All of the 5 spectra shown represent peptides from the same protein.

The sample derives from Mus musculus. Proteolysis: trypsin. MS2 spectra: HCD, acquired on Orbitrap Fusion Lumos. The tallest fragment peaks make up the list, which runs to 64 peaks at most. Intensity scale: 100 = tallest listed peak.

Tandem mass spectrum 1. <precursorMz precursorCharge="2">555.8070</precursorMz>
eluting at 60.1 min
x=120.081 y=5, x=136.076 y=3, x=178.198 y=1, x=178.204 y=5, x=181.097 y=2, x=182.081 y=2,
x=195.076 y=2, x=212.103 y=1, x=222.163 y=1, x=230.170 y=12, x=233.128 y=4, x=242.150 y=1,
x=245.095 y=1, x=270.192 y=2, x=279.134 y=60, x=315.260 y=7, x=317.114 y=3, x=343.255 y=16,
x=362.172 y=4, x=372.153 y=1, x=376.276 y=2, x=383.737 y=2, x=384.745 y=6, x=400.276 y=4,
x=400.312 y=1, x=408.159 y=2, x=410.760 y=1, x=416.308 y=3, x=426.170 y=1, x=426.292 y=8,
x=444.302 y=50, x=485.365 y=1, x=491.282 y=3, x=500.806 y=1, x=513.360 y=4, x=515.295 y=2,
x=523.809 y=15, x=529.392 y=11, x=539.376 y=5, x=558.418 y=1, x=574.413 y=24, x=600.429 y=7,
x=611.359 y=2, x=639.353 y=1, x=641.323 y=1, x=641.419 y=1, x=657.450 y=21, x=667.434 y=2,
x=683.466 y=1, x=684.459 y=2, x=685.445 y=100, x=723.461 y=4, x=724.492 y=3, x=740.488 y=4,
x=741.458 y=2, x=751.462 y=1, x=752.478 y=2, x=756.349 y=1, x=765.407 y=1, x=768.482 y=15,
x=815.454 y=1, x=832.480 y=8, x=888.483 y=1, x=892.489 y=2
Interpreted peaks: 182.081 y1 +Y | 279.134 y2 +P | 426.170 y3 +M[Oxidation] | 343.255 b1 +[TMT6plex]-L | 444.302 b2 +T | 685.445 b4 +LQ | 832.480 b5 +M[Oxidation] | 362.172 y3-CH4SO | 408.159 y3-H2O | 426.292 b2-H2O | 539.376 b3-H2O | 667.434 b4-H2O | 768.482 b5-CH4SO | 815.454 b5-NH3 | 315.260 a1 | 416.308 a2 | 529.392 a3 | 657.450 a4 | 523.809 p-CH4SO^2 | 242.150 internal-LQ | 245.095 internal-M[Oxidation]P | 136.076 immonium Y | 230.170 cleaved tag
Best match: [TMT6plex]-LTLQM[Oxidation]PY
ID confidence: strong

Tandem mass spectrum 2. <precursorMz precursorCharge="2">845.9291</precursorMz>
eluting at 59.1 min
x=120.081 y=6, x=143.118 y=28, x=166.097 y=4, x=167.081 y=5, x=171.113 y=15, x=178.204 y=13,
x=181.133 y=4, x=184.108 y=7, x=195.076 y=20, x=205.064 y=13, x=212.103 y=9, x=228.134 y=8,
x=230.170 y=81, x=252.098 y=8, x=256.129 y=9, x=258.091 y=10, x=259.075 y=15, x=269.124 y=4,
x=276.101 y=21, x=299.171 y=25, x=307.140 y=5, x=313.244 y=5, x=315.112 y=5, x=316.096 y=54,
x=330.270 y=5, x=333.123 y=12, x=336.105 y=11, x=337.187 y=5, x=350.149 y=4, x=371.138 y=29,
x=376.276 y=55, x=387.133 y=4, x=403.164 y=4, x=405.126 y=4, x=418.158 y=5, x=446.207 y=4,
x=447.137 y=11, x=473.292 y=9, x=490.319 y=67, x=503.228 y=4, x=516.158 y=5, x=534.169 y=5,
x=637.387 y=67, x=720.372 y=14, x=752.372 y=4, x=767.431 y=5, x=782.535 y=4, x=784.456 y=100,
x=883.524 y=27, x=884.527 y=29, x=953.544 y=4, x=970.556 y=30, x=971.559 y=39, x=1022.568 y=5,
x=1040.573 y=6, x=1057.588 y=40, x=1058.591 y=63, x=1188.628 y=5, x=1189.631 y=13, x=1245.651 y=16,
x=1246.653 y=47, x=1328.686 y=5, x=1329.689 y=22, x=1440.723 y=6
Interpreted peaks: 376.276 y1 +K[TMT6plex] | 490.319 y2 +N | 637.387 y3 +F | 784.456 y4 +F | 883.524 y5 +V | 970.556 y6 +S | 1057.588 y7 +S | 1188.628 y8 +M | 1245.651 y9 +G | 171.113 b2 +AV | 299.171 b3 +Q | 446.207 b4 +M[Oxidation] | 503.228 b5 +G | 473.292 y2-NH3 | 767.431 y4-NH3 | 1328.686 y10-CH4SO | 143.118 a2 | 205.064 internal-M[Oxidation]G | 228.134 internal-VQ | 276.101 internal-QM[Oxidation] | 333.123 internal-QM[Oxidation]G | 336.105 internal-M[Oxidation]GM | 120.081 immonium F | 230.170 cleaved tag | 884.527 y5 13C
Best match: AVQM[Oxidation]GMSSVFFNK[TMT6plex]
ID confidence: very strong

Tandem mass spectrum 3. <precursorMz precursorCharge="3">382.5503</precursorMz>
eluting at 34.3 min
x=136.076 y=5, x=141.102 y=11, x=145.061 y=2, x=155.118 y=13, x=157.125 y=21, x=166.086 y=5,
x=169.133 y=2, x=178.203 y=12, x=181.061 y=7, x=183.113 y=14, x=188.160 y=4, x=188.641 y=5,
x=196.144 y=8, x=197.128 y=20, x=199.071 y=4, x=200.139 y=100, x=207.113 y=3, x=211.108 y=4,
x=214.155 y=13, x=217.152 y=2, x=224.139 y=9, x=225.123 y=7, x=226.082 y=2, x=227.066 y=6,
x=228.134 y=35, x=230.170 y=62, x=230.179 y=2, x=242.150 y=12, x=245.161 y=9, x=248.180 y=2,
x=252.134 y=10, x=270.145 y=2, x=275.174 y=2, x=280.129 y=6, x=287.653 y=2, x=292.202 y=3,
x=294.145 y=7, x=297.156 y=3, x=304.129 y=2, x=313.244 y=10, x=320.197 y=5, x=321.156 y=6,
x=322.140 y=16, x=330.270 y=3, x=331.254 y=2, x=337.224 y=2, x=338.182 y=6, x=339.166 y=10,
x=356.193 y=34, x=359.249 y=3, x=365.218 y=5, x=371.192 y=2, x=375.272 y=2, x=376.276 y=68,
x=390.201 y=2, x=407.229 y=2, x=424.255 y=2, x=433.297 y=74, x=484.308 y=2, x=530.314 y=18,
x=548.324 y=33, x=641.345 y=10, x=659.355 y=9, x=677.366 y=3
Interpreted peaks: 376.276 y1 +K[TMT6plex] | 188.641 y1^2 | 433.297 y2 +G | 217.152 y2^2 | 548.324 y3 +D | 677.366 y4 +E | 228.134 b2 +NI | 356.193 b3 +Q | 359.249 y1-NH3 | 530.314 y3-H2O | 659.355 y4-H2O | 211.108 b2-NH3 | 338.182 b3-H2O | 339.166 b3-NH3 | 200.139 a2 | 214.155 internal-IQ-CO | 242.150 internal-IQ | 371.192 internal-QLE | 230.170 cleaved tag
Best match: NIQLEDGK[TMT6plex]
ID confidence: very strong

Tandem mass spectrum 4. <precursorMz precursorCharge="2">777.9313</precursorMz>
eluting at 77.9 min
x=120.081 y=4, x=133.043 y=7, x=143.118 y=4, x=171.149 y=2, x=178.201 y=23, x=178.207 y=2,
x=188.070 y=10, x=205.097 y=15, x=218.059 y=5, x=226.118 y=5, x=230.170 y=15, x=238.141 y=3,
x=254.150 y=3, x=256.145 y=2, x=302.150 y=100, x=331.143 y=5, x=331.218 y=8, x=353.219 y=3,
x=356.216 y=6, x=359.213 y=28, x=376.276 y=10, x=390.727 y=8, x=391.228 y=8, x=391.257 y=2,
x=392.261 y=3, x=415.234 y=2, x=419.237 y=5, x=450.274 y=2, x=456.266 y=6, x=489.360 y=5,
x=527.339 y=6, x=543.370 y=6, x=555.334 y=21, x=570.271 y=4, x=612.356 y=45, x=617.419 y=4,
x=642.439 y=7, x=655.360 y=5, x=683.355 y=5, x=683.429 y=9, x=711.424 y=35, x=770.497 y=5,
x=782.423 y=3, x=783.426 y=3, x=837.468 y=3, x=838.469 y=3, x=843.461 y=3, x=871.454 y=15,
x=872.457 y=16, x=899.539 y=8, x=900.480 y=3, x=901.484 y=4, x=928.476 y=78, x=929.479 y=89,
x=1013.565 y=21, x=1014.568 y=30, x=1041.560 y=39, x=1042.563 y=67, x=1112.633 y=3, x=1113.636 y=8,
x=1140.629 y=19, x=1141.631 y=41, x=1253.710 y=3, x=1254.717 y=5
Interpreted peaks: 205.097 y1 +W | 302.150 y2 +P | 415.234 y3 +I | 359.213 b1 +[TMT6plex]-E | 456.266 b2 +P | 555.334 b3 +V | 612.356 b4 +G | 711.424 b5 +V | 871.454 b6 +C[Carbamidomethyl] | 928.476 b7 +G | 1041.560 b8 +I | 1140.629 b9 +V | 1253.710 b10 +I | 331.218 a1 | 527.339 a3 | 683.429 a5 | 843.461 a6 | 900.480 a7 | 1013.565 a8 | 1112.633 a9 | 218.059 internal-C[Carbamidomethyl]G | 254.150 internal-PVG | 331.143 internal-C[Carbamidomethyl]GI | 353.219 internal-PVGV | 570.271 internal-PVGVC[Carbamidomethyl]G | 133.043 immonium C(cam) | 230.170 cleaved tag | 872.457 b6 13C | 901.484 a7 13C | 929.479 b7 13C
Best match: [TMT6plex]-EPVGVC[Carbamidomethyl]GIVIPW
ID confidence: very strong

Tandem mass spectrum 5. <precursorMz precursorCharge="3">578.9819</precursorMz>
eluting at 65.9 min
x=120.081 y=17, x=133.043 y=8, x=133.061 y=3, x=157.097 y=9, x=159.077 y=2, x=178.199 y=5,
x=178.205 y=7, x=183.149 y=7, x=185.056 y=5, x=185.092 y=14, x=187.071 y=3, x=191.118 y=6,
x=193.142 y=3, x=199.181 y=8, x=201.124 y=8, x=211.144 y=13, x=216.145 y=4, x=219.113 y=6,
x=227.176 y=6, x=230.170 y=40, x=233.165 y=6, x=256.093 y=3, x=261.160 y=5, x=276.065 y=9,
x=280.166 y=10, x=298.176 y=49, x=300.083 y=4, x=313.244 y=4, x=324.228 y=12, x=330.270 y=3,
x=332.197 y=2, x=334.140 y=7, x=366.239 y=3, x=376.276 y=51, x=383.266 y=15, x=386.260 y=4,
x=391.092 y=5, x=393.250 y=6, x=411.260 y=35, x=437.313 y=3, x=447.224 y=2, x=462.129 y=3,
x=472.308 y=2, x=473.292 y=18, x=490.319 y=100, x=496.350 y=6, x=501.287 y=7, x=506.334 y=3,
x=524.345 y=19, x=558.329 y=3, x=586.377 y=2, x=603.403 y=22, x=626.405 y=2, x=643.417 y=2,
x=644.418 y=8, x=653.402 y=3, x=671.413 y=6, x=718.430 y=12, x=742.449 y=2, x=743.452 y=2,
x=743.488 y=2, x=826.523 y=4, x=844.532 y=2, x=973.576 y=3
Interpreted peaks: 376.276 y1 +K[TMT6plex] | 490.319 y2 +N | 603.403 y3 +L | 718.430 y4 +D | 185.092 b2 +SP | 298.176 b3 +L | 411.260 b4 +I | 524.345 b5 +I | 671.413 b6 +F | 742.449 b7 +A | 472.308 y2-H2O | 473.292 y2-NH3 | 586.377 y3-NH3 | 280.166 b3-H2O | 393.250 b4-H2O | 506.334 b5-H2O | 653.402 b6-H2O | 157.097 a2 | 383.266 a4 | 496.350 a5 | 643.417 a6 | 159.077 internal-AD-CO | 183.149 internal-PL-CO | 187.071 internal-AD | 191.118 internal-FA-CO | 199.181 internal-LI-CO | 211.144 internal-PL | 219.113 internal-FA | 227.176 internal-LI | 233.165 internal-IF-CO | 261.160 internal-IF | 276.065 internal-DC[Carbamidomethyl] | 324.228 internal-PLI | 332.197 internal-IFA | 334.140 internal-FAD | 391.092 internal-DC[Carbamidomethyl]D | 437.313 internal-PLII | 447.224 internal-IFAD | 462.129 internal-ADC[Carbamidomethyl]D | 120.081 immonium F | 133.043 immonium C(cam) | 230.170 cleaved tag
Best match: SPLIIFADC[Carbamidomethyl]DLNK[TMT6plex]
ID confidence: very strong

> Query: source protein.
Cytosolic 10-formyltetrahydrofolate dehydrogenase (Aldh1l1, Q8R0Y6).

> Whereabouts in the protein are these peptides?
NIQLEDGK (291-298), LTLQMPY (416-422), EPVGVCGIVIPW (562-573), SPLIIFADCDLNK (678-690), AVQMGMSSVFFNK (691-703).

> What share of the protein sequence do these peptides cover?
53 out of 902 residues (6%).